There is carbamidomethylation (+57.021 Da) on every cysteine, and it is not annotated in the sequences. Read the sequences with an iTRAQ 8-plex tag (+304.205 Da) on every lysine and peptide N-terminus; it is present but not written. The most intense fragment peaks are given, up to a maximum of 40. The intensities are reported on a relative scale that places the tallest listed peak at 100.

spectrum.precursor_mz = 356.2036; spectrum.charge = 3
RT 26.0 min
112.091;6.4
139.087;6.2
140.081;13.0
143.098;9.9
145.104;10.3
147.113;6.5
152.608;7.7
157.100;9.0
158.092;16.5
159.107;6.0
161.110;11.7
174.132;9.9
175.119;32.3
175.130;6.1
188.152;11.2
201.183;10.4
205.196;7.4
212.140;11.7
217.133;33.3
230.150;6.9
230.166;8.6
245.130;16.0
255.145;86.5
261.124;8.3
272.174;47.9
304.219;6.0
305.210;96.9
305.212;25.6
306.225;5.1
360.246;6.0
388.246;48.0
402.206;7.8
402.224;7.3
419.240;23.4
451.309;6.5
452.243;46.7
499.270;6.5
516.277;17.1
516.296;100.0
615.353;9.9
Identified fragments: {"y1 +R": 175.119, "y3 +RG": 388.246, "y5 +AG": 516.296, "b1 +M[Oxidation]": 452.243, "y1-NH3": 158.092, "y5-NH3": 499.270, "whole tag": 305.212}
Putative peptide: M[Oxidation]VAGRGR
Reliability: 25%
Next best: none

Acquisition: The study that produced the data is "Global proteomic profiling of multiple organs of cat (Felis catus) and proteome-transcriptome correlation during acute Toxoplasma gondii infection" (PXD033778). The sample analysed here came from Felis catus. Recorded for this sample: time: 7 days post-infection. Digest: trypsin. MS/MS acquired on TripleTOF 5600.